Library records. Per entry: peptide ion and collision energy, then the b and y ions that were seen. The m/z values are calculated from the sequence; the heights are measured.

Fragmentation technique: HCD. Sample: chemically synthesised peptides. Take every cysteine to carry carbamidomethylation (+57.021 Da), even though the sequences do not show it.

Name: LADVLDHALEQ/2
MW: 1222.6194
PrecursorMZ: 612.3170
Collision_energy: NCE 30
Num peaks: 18
147.076 100 y1
185.128 50 b2
276.119 15 y2
300.155 57 b3
399.224 11 b4
418.219 3 b8++
460.240 4 y4
512.308 3 b5
597.299 12 y5
712.326 17 y6
764.394 32 b7
825.410 35 y7
835.431 45 b8
924.479 11 y8
948.515 43 b9
1039.505 52 y9
1077.557 40 b10
1110.543 21 y10

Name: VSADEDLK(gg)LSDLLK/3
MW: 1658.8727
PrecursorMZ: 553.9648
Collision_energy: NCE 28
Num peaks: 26
147.113 14 y1
187.108 29 b2
260.197 9 y2
344.716 1 y6++
373.172 3 b4
373.281 9 y3
465.785 15 y7++
486.735 2 b8++
488.308 9 y4
502.214 2 b5
522.327 12 y8++
575.340 39 y5
579.840 5 y9++
617.241 8 b6
644.361 9 y10++
688.424 58 y6
701.875 20 y11++
730.325 5 b7
737.393 57 y12++
780.909 100 y13++
930.562 17 y7
972.463 2 b8
1043.646 5 y8
1158.673 6 y9
1287.715 2 y10
1402.742 1 y11

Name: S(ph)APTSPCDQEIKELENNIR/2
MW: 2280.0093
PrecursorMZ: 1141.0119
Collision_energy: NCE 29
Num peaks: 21
175.119 9 y1
288.203 3 y2
402.246 4 y3
516.289 15 y4
645.331 14 y5
693.373 3 y11++
750.886 2 y12++
758.416 20 y6
830.902 3 y13++
879.428 82 y14++
887.458 24 y7
896.286 2 b8
922.944 30 y15++
973.468 3 y16++
1015.553 24 y8
1021.994 100 y17++
1057.513 31 y18++
1128.637 13 y9
1257.680 7 y10
1385.738 16 y11
1757.849 6 y14

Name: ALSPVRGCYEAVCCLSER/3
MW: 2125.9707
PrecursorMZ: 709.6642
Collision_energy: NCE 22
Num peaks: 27
175.119 4 y1
185.128 27 b2
272.160 17 b3
304.162 6 y2
332.658 3 y5++
391.194 16 y3
412.673 28 y6++
462.207 16 y7++
497.726 6 y8++
502.753 2 b9++
504.278 9 y4
567.274 18 b10++
602.793 42 b11++
652.327 21 b12++
664.308 27 y5
732.342 6 b13++
812.357 2 b14++
824.339 86 y6
868.899 3 b15++
912.416 7 b16++
923.407 25 y7
928.416 51 y15++
971.932 100 y16++
994.444 18 y8
1133.541 8 b10
1204.578 18 b11
1303.646 13 b12

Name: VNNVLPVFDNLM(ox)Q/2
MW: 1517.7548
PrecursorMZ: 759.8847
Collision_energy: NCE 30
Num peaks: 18
147.076 17 y1
214.119 33 b2
294.112 54 y2
328.162 100 b3
407.196 12 y3
427.230 57 b4
521.239 7 y4
540.314 29 b5
636.266 6 y5
637.367 2 b6
736.435 4 b7
783.334 13 y6
882.403 2 y7
883.504 2 b8
979.455 73 y8
1092.539 13 y9
1112.573 3 b10
1225.658 2 b11

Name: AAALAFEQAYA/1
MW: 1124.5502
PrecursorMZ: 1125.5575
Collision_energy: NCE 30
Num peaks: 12
143.081 9 b2
214.119 71 b3
253.118 12 y2
324.155 3 y3
327.203 92 b4
398.240 100 b5
452.214 8 y4
545.308 48 b6
674.351 39 b7
802.409 50 b8
873.446 48 b9
1036.510 4 b10

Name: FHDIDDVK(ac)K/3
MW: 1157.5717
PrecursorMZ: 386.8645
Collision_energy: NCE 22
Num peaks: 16
147.113 14 y1
208.647 8 y3++
266.160 8 y4++
285.135 15 b2
314.640 25 b5++
317.218 100 y2
323.674 4 y5++
372.153 10 b6++
400.162 38 b3
416.287 37 y3
513.246 33 b4
531.314 60 y4
628.273 20 b5
646.341 11 y5
743.299 45 b6
842.368 3 b7

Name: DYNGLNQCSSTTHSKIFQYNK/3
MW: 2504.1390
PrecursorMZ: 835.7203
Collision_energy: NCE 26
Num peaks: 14
261.156 4 y2
279.098 17 b2
393.140 5 b3
450.162 17 b4
563.246 4 b5
699.346 4 y5
727.375 4 y12++
770.891 15 y13++
850.907 43 y14++
914.936 32 y15++
971.957 100 y16++
1028.500 22 y17++
1057.010 72 y18++
1114.032 36 y19++

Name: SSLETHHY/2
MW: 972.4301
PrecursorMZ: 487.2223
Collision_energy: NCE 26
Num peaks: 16
175.071 33 b2
182.081 12 y1
288.155 6 b3
319.140 36 y2
343.648 3 y5++
396.685 5 b7++
400.190 59 y6++
417.198 5 b4
443.706 42 y7++
456.199 20 y3
557.247 55 y4
655.305 4 b6
686.289 100 y5
792.363 8 b7
799.373 85 y6
886.405 11 y7

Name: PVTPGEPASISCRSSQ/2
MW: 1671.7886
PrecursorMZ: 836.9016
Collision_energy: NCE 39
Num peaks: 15
147.076 13 y1
197.128 67 b2
298.176 28 b3
546.759 11 y10++
637.272 9 y5
724.304 19 y6
836.415 5 b9
837.388 12 y7
924.420 21 y8
995.457 17 y9
1092.510 100 y10
1221.553 7 y11
1278.574 17 y12
1375.627 58 y13
1476.675 7 y14

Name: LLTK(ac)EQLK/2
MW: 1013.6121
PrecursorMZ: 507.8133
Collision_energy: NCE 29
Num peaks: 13
147.113 6 y1
227.175 20 b2
260.197 3 y2
328.223 2 b3
344.205 1 y5++
388.255 4 y3
394.729 21 y6++
451.271 11 y7++
517.298 11 y4
687.404 16 y5
755.430 1 b6
788.451 100 y6
901.535 14 y7

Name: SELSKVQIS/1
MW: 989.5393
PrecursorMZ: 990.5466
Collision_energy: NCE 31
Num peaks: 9
217.082 37 b2
330.166 31 b3
417.198 37 b4
545.293 21 b5
574.356 9 y5
644.361 100 b6
661.388 17 y6
772.420 51 b7
885.504 27 b8

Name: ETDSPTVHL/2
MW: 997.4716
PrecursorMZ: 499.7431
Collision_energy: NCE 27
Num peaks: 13
132.102 1 y1
231.098 8 b2
269.161 32 y2
283.668 28 y5++
327.184 8 y6++
346.124 2 b3
368.229 8 y3
433.157 1 b4
469.277 13 y4
566.330 100 y5
653.362 22 y6
768.389 26 y7
869.436 3 y8